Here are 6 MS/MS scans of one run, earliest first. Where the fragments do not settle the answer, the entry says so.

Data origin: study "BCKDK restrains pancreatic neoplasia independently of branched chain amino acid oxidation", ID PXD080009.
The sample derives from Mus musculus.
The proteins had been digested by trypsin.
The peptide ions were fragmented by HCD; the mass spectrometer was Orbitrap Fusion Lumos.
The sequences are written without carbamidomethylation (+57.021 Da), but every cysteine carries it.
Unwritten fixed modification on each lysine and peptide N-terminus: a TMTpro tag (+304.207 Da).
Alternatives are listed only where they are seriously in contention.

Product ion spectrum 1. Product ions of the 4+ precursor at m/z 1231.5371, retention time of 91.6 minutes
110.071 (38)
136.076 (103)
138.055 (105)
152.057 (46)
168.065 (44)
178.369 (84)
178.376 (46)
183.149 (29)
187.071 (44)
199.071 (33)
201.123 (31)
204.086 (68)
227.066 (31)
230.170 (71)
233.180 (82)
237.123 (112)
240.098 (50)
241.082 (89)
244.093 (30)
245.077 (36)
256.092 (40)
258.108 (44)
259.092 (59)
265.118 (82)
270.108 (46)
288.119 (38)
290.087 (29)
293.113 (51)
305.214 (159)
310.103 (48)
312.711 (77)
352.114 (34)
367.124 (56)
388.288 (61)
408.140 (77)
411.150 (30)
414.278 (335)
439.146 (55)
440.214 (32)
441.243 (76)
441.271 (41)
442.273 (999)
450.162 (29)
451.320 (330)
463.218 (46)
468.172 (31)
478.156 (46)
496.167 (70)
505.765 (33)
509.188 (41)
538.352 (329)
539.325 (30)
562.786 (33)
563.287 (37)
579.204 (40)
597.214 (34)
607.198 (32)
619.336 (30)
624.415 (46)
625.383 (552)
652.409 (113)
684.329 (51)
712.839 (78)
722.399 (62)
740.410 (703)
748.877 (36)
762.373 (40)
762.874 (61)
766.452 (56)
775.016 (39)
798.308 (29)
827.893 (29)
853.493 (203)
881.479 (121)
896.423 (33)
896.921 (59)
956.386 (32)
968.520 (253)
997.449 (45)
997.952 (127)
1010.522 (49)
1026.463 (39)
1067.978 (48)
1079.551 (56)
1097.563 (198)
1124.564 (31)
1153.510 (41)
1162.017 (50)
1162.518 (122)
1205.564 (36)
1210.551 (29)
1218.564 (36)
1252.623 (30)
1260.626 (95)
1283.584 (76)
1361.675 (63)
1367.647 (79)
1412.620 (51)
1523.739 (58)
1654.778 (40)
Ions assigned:
immonium H: 110.071
immonium Y: 136.076
int(EG): 187.071
int(DE-H2O): 227.066
int(TY-CO): 237.123
int(EQ-H2O): 240.098
int(EE-H2O): 241.082
int(EN): 244.093
int(DE): 245.077
int(EQ): 258.108
int(EE): 259.092
int(TY): 265.118
int(GET-H2O): 270.108
int(GET): 288.119
int(YE): 293.113
cleaved tag: 305.214
int(YED): 408.140
a1: 414.278
int(PIND): 440.214
b5 2+: 441.243
b1: 442.273
y1: 451.320
b6 2+: 505.765
int(TYED): 509.188
y2: 538.352
b2: 539.325
b7 2+: 562.786
b7 2+ iso1: 563.287
a3: 624.415
y3: 625.383
b3: 652.409
b9 2+: 684.329
b10 2+: 712.839
y4-H2O: 722.399
y4: 740.410
b11 2+: 762.373
b11 2+ iso1: 762.874
b4: 766.452
b19 3+: 775.016
b12 2+: 827.893
y5: 853.493
b5: 881.479
b13 2+: 896.423
b13 2+ iso1: 896.921
y6: 968.520
b15 2+: 997.449
b6: 1010.522
b17-NH3 2+: 1067.978
y7-H2O: 1079.551
y7: 1097.563
b7: 1124.564
b19-NH3 2+: 1153.510
b19 2+: 1162.017
b19 2+ iso1: 1162.518
b20 2+: 1218.564
b8: 1252.623
y8: 1260.626
y9: 1361.675
b9: 1367.647
b11: 1523.739
b12: 1654.778
Peptide: HPINDENQDGVMHSDGTGNLEEEQES[Phospho]EGETYEDIDSSK (confidence 0.95)

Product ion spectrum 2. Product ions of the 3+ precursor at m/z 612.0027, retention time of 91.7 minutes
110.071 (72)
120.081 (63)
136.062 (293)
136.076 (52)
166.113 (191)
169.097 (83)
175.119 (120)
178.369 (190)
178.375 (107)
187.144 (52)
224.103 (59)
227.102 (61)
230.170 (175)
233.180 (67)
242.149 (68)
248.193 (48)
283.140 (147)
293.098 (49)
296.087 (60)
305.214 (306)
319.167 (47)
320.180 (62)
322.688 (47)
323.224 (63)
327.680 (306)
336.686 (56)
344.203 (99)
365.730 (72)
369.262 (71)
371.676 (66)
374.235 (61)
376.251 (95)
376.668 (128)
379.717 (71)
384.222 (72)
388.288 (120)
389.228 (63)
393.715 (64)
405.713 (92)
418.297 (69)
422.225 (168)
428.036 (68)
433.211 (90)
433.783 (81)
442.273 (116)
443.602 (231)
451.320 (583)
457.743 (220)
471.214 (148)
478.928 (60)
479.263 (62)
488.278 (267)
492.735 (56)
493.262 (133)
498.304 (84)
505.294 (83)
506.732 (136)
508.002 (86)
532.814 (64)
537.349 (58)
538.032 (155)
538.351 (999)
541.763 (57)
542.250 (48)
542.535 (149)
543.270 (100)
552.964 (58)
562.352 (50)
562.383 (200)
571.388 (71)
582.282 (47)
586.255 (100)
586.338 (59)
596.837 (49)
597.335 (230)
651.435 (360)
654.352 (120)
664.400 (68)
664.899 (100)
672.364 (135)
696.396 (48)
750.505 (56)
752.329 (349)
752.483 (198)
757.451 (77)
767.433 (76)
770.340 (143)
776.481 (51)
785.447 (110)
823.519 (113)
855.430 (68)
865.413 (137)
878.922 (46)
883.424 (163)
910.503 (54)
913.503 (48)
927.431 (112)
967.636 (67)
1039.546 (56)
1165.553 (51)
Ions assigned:
cleaved tag: 305.214
y1: 451.320
b2-H3PO4: 488.278
y2: 538.351
b2: 586.255
y3: 651.435
b4-H3PO4: 672.364
b4-H2O: 752.329
y4: 752.483
b4: 770.340
b5-H3PO4: 785.447
y5: 823.519
a5: 855.430
b5-H2O: 865.413
b5: 883.424
b6-H3PO4: 913.503
b8-H2O: 1165.553
Peptide: S[Phospho]NPSIQATLSK (confidence 0.99)

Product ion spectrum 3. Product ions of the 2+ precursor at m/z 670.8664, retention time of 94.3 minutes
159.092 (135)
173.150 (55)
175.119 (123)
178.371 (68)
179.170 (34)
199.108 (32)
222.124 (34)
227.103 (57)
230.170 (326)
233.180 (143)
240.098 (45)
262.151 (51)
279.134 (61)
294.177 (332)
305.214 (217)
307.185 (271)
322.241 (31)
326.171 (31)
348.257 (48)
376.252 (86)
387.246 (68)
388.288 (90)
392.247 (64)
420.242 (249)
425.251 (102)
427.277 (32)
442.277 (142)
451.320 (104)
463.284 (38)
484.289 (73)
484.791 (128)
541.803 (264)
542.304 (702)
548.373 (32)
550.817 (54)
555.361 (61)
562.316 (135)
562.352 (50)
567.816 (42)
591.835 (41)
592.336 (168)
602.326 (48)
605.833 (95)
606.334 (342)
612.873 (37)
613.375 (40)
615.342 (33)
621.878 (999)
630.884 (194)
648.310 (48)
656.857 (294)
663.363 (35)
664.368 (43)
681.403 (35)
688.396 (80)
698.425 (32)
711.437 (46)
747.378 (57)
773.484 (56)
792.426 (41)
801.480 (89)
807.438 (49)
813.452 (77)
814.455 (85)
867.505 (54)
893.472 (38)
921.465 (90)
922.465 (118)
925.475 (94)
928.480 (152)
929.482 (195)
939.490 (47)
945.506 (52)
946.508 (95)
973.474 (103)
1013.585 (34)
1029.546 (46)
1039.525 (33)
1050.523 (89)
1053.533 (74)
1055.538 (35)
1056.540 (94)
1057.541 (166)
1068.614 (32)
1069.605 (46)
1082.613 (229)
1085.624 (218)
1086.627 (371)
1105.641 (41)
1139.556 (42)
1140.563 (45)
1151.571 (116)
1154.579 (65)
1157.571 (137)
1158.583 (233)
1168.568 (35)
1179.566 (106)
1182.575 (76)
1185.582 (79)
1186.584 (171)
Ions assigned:
y1: 175.119
cleaved tag: 305.214
a1: 348.257
b1: 376.252
y4-NH3: 425.251
y4: 442.277
b2: 463.284
y5: 555.361
b3: 562.352
precursor-H3PO4 2+: 621.878
y7-H3PO4: 681.403
b5-H3PO4: 688.396
b6-H3PO4: 801.480
y9-H3PO4: 867.505
b8: 1053.533
Peptide: ASVGS[Phospho]LPGLR (confidence 0.99)

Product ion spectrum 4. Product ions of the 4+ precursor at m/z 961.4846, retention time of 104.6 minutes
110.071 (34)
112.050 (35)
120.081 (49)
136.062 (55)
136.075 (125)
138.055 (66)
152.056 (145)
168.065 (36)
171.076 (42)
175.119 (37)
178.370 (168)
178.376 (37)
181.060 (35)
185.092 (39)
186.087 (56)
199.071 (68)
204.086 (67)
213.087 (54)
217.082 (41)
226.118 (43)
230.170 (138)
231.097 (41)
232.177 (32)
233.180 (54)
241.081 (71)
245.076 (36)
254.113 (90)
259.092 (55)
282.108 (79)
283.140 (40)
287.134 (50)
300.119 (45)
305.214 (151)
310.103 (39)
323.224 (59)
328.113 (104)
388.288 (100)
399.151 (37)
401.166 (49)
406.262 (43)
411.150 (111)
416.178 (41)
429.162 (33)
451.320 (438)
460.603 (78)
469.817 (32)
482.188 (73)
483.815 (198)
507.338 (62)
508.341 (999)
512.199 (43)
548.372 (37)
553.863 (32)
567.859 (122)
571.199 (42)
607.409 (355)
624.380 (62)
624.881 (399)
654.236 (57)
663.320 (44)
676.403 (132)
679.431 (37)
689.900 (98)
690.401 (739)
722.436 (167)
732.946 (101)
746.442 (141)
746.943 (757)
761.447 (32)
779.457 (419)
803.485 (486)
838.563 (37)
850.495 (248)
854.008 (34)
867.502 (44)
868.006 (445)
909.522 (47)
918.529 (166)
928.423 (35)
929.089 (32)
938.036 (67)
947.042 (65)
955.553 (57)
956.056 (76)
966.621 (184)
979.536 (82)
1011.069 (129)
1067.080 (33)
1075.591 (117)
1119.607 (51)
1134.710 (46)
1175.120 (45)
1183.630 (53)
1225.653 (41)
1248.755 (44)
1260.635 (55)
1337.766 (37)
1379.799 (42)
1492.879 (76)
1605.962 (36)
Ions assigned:
int(AN): 186.087
int(ES-H2O): 199.071
int(ET-H2O): 213.087
int(ES): 217.082
int(QP): 226.118
int(ET): 231.097
int(EE-H2O): 241.081
int(EE): 259.092
int(PAN): 283.140
int(TGQ): 287.134
cleaved tag: 305.214
b1: 406.262
int(ETGQ): 416.178
y1: 451.320
b3 2+: 483.815
y2: 508.341
b5 2+: 567.859
y3: 607.409
b6 2+: 624.881
b7 2+: 690.401
y4: 722.436
b8 2+: 746.943
y5-H2O: 761.447
y5: 779.457
b9 2+: 803.485
b2: 838.563
y6: 850.495
b10 2+: 868.006
b11-H2O 2+: 909.522
b11 2+: 918.529
b12-H2O 2+: 938.036
b12 2+: 947.042
b3: 966.621
y7: 979.536
b13 2+: 1011.069
b14-NH3 2+: 1067.080
b14 2+: 1075.591
b5: 1134.710
b16-NH3 2+: 1175.120
b16 2+: 1183.630
b6: 1248.755
b7: 1379.799
b8: 1492.879
b9: 1605.962
Peptide: TKQPANMILETGQESETTS[Phospho]EEAGDVGK (confidence 0.50) / TKQPANMILETGQESETT[Phospho]SEEAGDVGK (confidence 0.20) / TKQPANMILETGQESET[Phospho]TSEEAGDVGK (confidence 0.20) / TKQPANMILETGQES[Phospho]ETTSEEAGDVGK (confidence 0.05)

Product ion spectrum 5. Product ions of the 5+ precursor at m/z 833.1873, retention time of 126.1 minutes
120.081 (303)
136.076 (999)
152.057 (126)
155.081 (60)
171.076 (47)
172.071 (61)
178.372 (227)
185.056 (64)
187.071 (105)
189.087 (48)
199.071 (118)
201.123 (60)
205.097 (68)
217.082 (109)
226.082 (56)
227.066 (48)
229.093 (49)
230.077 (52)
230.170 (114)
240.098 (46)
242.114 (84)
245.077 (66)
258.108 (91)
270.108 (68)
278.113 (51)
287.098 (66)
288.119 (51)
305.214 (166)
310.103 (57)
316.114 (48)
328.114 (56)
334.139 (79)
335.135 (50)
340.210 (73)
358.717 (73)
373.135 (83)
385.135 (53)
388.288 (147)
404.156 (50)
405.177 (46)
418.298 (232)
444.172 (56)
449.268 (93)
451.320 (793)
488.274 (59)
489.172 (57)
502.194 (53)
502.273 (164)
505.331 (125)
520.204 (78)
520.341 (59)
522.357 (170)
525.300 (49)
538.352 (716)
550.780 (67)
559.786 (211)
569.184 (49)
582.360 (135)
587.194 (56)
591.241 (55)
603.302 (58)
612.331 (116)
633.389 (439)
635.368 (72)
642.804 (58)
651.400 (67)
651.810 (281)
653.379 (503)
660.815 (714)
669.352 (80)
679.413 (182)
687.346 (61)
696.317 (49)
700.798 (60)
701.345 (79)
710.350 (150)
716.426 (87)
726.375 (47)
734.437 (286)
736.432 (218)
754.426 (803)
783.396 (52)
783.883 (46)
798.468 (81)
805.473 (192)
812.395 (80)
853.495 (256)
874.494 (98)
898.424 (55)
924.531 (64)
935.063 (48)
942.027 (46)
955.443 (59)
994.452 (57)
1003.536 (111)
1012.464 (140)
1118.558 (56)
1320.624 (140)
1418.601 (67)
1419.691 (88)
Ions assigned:
immonium F: 120.081
int(TS-H2O): 171.076
int(NG): 172.071
int(GE): 187.071
int(TS): 189.087
int(DT-H2O): 199.071
int(VT): 201.123
int(FG): 205.097
int(DT): 217.082
int(ED-H2O): 227.066
int(NN): 229.093
int(GEA-H2O): 240.098
int(ED): 245.077
int(GEA): 258.108
int(SAE-H2O): 270.108
int(SAE): 288.119
cleaved tag: 305.214
int(EAD): 316.114
int(FGE): 334.139
int(GEAD): 373.135
int(FGEA): 405.177
b1: 418.298
y1: 451.320
b2: 505.331
y2-H2O: 520.341
y2: 538.352
b3: 633.389
y3-H2O: 635.368
y3: 653.379
b4-H2O: 716.426
b4: 734.437
y4: 754.426
b5: 805.473
y5: 853.495
b6-H3PO4: 874.494
y6: 924.531
b6-NH3: 955.443
b7-H3PO4: 1003.536
b8-H3PO4: 1118.558
b10-H3PO4: 1320.624
b10: 1418.601
b11-H3PO4: 1419.691
Peptide: LSQTAS[Phospho]EDSDVFGEADAIQNNGTSAEDTAVTDSK (confidence 0.90)

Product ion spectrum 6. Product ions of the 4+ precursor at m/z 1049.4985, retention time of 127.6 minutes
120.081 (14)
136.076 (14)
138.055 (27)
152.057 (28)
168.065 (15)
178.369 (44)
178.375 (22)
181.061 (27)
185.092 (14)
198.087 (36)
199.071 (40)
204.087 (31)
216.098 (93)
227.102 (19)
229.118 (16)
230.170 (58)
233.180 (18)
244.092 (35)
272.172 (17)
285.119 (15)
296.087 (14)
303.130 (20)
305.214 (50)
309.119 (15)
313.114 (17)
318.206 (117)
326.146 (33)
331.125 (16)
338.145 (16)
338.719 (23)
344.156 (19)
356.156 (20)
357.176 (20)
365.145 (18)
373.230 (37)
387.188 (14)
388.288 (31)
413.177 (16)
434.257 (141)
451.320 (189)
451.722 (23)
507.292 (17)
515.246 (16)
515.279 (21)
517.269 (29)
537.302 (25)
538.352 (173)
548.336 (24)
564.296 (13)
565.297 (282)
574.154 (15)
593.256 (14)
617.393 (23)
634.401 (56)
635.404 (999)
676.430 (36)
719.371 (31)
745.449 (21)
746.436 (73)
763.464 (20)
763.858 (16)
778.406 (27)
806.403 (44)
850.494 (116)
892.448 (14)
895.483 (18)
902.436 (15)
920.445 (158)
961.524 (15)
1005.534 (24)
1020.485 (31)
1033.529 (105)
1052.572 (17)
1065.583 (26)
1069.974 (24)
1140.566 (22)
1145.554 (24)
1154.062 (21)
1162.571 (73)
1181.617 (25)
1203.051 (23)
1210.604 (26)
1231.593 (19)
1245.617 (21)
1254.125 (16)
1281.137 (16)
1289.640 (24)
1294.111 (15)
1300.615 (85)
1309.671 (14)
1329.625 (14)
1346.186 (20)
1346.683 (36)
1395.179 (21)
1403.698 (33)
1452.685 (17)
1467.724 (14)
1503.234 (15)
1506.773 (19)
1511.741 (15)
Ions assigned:
int(PS): 185.092
int(QS-H2O): 198.087
int(QS): 216.098
int(PE): 227.102
int(EV): 229.118
int(DQ): 244.092
int(SQS-H2O): 285.119
int(SQS): 303.130
cleaved tag: 305.214
int(DQS-H2O): 313.114
y3 2+: 318.206
int(QSQ-H2O): 326.146
int(DQS): 331.125
int(QSQ): 344.156
int(PGSN): 356.156
int(NIE): 357.176
y4-H2O 2+: 373.230
int(SALD): 387.188
b1: 434.257
y1: 451.320
a2: 537.302
y2: 538.352
b2: 565.297
y3-H2O: 617.393
y3: 635.404
b4: 719.371
y4-H2O: 745.449
y4-NH3: 746.436
y4: 763.464
a5: 778.406
b5: 806.403
y5: 850.494
a6: 892.448
b6-H2O: 902.436
b6: 920.445
y6-NH3: 961.524
a7: 1005.534
b7: 1033.529
y7: 1065.583
b8-NH3: 1145.554
b8: 1162.571
b19-H3PO4 2+: 1203.051
b9-H3PO4: 1231.593
b23-H3PO4 2+: 1395.179
b24-H3PO4 2+: 1452.685
Peptide: EMPGSNIES[Phospho]S[Phospho]PEVEERPAVLSALDQSQSQPSK (confidence 0.80) / EMPGSNIESS[Phospho]PEVEERPAVLS[Phospho]ALDQSQSQPSK (confidence 0.10)